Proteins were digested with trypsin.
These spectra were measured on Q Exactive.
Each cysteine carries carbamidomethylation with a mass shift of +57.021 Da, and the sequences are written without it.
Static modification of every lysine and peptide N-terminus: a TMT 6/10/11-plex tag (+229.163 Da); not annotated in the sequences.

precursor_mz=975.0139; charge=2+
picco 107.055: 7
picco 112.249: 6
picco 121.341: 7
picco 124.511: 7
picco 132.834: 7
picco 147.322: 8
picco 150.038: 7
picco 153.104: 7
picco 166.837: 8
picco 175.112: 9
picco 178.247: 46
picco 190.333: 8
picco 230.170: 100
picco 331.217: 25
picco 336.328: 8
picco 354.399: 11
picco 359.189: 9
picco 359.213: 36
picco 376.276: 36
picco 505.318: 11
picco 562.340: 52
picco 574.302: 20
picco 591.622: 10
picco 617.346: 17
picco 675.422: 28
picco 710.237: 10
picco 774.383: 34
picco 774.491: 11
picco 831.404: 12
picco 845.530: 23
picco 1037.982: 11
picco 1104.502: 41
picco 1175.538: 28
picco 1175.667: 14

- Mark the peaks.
  230.170: tag ion
331.217: a1
359.213: b1
376.276: y1
505.318: y2
562.340: y3
574.302: b4
675.422: y4
774.383: b6
774.491: y5
831.404: b7
845.530: y6
1104.502: b10
1175.538: b11

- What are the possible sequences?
  ETGGAEGTGDAVLGEK
How sure: secure

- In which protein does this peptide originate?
  A-kinase anchor protein 1, mitochondrial (AKAP1, Q92667), residues 198 to 213.

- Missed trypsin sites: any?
  Missed sites: 0.

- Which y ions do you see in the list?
  y1, y2, y3, y4, y5 and y6.

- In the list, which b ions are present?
  b1, b4, b6, b7, b10 and b11.